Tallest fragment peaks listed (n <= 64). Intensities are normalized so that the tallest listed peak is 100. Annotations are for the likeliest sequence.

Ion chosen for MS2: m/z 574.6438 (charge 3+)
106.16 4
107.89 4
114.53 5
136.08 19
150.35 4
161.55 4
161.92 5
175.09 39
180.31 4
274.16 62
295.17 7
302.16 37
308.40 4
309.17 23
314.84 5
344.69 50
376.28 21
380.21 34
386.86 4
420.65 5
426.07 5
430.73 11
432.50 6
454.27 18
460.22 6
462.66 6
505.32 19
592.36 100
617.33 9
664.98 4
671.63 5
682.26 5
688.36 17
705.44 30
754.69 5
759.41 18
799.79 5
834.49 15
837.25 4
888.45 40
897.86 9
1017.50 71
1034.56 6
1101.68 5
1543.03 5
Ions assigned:
mz,ion
376.28,y1 +K(tmt)
505.32,y2 +E
592.36,y3 +S
705.44,y4 +I
834.49,y5 +E
454.27,b2 +(tmt)-SH
617.33,b3 +Y
309.17,b3 2+
688.36,b4 +A
344.69,b4 2+
759.41,b5 +A
380.21,b5 2+
888.45,b6 +E
1017.50,b7 +E
136.08,imm Y
Rank 1: (tmt)-SHYAAEEISEK(tmt)
Confidence: 99%
PTMs: a TMT 6/10/11-plex tag on the N-terminus and a TMT 6/10/11-plex tag on K11
Molecular formula: C70[13C]8H122N16[15N]2O25
Calculated mass: 1720.9038 Da
Precursor error: +3.4 ppm
Intensity explained: 63%
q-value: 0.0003
From protein: Spectrin beta chain (Sptbn2, Q68FG2)
Protein's organism: Mus musculus
Observed mass: 1720.910 Da
Residues whose order the peaks leave open: S1-H2

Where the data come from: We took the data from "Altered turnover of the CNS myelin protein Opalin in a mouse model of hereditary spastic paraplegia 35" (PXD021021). In terms of species, the sample is from Mus musculus. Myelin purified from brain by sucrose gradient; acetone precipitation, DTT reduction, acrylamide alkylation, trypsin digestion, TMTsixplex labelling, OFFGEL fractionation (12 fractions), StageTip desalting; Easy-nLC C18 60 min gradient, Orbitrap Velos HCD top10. Sample details: material: brain myelin; mixed conditions: wild type and FA2H knockout at 6, 13 and 17 months. The protease used was trypsin. The peptides were measured on LTQ Orbitrap Velos. Fragments with a clear isotope pattern were recalculated as singly charged ions.